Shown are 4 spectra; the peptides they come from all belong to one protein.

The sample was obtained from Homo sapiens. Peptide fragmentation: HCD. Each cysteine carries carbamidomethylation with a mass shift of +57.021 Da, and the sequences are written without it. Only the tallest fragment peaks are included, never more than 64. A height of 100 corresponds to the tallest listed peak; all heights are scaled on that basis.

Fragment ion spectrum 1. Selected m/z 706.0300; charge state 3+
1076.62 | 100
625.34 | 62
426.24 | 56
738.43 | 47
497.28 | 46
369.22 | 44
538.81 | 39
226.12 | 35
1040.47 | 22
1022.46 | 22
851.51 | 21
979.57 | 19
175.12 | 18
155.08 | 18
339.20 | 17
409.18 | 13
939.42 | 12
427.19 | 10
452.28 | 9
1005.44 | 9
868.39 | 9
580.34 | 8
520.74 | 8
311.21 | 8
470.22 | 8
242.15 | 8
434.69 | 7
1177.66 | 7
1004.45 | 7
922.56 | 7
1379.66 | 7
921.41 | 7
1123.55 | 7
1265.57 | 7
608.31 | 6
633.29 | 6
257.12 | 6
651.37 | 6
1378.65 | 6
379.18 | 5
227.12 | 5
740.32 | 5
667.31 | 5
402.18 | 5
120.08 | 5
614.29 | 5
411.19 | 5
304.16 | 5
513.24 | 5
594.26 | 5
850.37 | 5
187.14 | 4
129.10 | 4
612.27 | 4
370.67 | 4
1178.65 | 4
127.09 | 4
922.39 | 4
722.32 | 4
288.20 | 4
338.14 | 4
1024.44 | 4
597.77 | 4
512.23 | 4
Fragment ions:
y1 175.12
y3 369.22
y4 426.24
y5 497.28
y6 625.34
y7 738.43
y8 851.51
y10 979.57
y11 1076.62
y11²⁺ 538.81
y12 1177.66
b6 427.19
b8 612.27
b9 740.32
b10 868.39
b11 939.42
b12 1040.47
b15 1265.57
b16 1378.65
y6-NH3 608.31
b5-H2O 338.14
b6-H2O 409.18
b8-H2O 594.26
b9-H2O 722.32
b11-H2O 921.41
b11-NH3 922.39
b12-H2O 1022.46
int. GP-CO 127.09
int. GP 155.08
int. PGA 226.12
int. LQ 242.15
int. QQ 257.12
int. PGAL 339.20
int. PGAGQ 411.19
int. PGALL 452.28
int. PGALLQ 580.34
b16 iso1 1379.66
Proposed peptide: GSGPGAGQQQATPGALLQAGPPR
Estimated confidence: 99%

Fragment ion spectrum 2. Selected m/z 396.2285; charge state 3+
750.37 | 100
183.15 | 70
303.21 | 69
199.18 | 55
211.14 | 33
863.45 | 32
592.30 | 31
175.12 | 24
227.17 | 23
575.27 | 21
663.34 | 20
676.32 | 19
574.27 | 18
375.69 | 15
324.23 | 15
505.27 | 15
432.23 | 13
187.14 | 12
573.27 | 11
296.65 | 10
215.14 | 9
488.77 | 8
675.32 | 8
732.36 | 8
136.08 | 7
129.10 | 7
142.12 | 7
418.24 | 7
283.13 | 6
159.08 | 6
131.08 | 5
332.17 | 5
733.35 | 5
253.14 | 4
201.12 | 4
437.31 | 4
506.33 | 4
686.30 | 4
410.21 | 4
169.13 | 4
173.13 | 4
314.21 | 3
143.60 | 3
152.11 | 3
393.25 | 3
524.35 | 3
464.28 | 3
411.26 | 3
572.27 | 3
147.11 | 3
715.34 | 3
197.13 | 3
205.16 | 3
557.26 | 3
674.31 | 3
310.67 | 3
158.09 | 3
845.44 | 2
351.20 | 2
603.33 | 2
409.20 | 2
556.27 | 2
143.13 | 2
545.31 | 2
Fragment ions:
y1 175.12
y2 303.21
y3 418.24
y4 505.27
y4²⁺ 253.14
y5 592.30
y5²⁺ 296.65
y6 663.34
y6²⁺ 332.17
y7 750.37
y7²⁺ 375.69
y8 863.45
y8²⁺ 432.23
y9²⁺ 488.77
y10²⁺ 545.31
b2 211.14
b3 324.23
b4 437.31
b5 524.35
y1-NH3 158.09
y2-NH3²⁺ 143.60
y5-NH3 575.27
y7-H2O 732.36
y8-H2O 845.44
b5-H2O 506.33
a2 183.15
int. SA-CO 131.08
int. SA 159.08
int. IS-CO 173.13
int. II-CO 199.18
int. IS 201.12
int. II 227.17
int. IIS 314.21
Proposed peptide: PIIISASSDKR
Estimated confidence: 99%

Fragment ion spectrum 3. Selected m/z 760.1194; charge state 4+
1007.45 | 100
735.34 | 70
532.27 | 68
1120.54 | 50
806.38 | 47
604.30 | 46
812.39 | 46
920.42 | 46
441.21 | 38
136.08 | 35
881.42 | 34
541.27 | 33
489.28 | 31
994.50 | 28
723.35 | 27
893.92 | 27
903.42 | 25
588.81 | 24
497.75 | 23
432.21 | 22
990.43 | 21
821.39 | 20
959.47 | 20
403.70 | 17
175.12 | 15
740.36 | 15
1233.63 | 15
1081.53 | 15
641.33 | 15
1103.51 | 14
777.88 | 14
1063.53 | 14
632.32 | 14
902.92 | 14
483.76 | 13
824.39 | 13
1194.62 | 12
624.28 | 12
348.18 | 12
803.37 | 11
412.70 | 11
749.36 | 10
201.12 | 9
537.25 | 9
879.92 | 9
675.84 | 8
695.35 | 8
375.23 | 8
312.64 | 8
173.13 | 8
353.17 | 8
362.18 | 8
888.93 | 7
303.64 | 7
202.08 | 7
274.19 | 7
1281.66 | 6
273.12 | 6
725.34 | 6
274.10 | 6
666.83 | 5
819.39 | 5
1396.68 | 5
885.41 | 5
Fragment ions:
y1 175.12
y2 274.19
y3 375.23
y4 489.28
y5 604.30
y6 735.34
y7 806.38
y7²⁺ 403.70
y8 920.42
y9 1007.45
y10 1120.54
y11 1233.63
y12 1396.68
b5 537.25
b6 624.28
b6²⁺ 312.64
b7 723.35
b7²⁺ 362.18
b8 824.39
b8²⁺ 412.70
b9 881.42
b9²⁺ 441.21
b10 994.50
b10²⁺ 497.75
b11 1081.53
b11²⁺ 541.27
b12 1194.62
b13 1281.66
b13²⁺ 641.33
b15²⁺ 749.36
b16²⁺ 777.88
b17²⁺ 821.39
b18²⁺ 902.92
b19²⁺ 959.47
y9-NH3 990.43
y10-NH3 1103.51
b6-H2O²⁺ 303.64
b7-H2O²⁺ 353.17
b9-H2O²⁺ 432.21
b11-H2O 1063.53
b11-H2O²⁺ 532.27
b12-H2O²⁺ 588.81
b13-H2O²⁺ 632.32
b14-H2O²⁺ 675.84
b15-H2O²⁺ 740.36
b17-H2O²⁺ 812.39
b18-H2O²⁺ 893.92
a7 695.35
int. VT-CO 173.13
int. VT 201.12
int. SN 202.08
int. SNA 273.12
int. ADS 274.10
immonium Y 136.08
b18²⁺ iso1 903.42
Proposed peptide: RGHADSVTGLSLSSEGSYLLSNAMDNTVR
Estimated confidence: 99%

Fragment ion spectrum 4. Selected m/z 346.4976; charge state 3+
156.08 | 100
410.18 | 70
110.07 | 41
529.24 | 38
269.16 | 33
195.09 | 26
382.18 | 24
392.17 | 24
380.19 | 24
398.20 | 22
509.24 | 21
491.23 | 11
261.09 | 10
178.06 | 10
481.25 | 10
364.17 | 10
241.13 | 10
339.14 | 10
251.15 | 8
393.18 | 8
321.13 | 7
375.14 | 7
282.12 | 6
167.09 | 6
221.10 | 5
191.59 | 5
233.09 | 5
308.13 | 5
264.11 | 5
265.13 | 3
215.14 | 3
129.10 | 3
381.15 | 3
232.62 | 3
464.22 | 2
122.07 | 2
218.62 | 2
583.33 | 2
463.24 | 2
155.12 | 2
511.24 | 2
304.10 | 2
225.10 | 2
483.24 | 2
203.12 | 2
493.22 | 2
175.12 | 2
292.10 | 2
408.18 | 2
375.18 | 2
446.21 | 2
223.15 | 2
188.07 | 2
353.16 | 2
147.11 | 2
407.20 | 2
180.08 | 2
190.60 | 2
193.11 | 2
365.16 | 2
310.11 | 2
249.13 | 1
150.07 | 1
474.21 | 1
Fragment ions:
y1 156.08
y2 269.16
y3 398.20
y4 529.24
y4²⁺ 265.13
b2 195.09
b3 282.12
b4 339.14
b5 410.18
b6 509.24
y2-H2O 251.15
y3-H2O 380.19
y3-H2O²⁺ 190.60
y4-H2O 511.24
b3-H2O 264.11
b4-H2O 321.13
b5-H2O 392.17
b6-H2O 491.23
a2 167.09
a5 382.18
a6 481.25
int. HS 225.10
int. ME-CO 233.09
int. ME 261.09
int. HSGA 353.16
immonium H 110.07
Proposed peptide: GHSGAVMELH
Estimated confidence: 99%

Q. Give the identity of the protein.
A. U5 small nuclear ribonucleoprotein 40 kDa protein (SNRNP40, Q96DI7).

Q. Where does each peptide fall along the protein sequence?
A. GSGPGAGQQQATPGALLQAGPPR (29-51), GHSGAVMELH (107-116), RGHADSVTGLSLSSEGSYLLSNAMDNTVR (232-260), PIIISASSDKR (340-350).

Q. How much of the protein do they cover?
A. Residue count: 73 covered of 357 total (20%).